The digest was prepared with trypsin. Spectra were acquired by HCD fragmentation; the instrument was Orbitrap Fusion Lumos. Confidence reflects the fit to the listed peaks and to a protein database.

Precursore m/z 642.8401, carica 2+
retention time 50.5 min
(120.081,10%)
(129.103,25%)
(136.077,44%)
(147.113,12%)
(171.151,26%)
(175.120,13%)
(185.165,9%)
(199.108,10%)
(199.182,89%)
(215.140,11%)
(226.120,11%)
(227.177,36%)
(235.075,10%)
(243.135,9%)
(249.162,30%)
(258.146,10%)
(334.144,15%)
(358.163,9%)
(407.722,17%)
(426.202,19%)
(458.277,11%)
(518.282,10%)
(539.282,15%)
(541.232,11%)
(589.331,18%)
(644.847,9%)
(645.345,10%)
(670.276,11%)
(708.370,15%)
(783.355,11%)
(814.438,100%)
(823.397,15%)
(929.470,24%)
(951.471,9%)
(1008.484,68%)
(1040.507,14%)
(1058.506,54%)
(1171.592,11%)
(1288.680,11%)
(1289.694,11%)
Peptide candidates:
1) LLEDPQAEIEK - confident, 99%
Modified residues: none
Elemental formula: C56H93N13O21
Intensity explained: 58%
Backbone bonds with an ion: 7 of 10
Order not fixed by the main ion series: P5-Q6, E8-E10
Peaks accounted for: 147.113 [y1 +K], 518.282 [y4 +EIE], 589.331 [y5 +A], 814.438 [y7 +PQ], 407.722 [y7++], 929.470 [y8 +D], 1058.506 [y9 +E], 1171.592 [y10 +L], 227.177 [b2 +LL], 129.103 [y1-H2O], 258.146 [y2-H2O], 1040.507 [y9-H2O], 199.182 [a2], 215.140 [internal-LE-CO], 226.120 [internal-PQ], 243.135 [internal-LE], 358.163 [internal-LED], 426.202 [internal-PQAE], 539.282 [internal-PQAEI]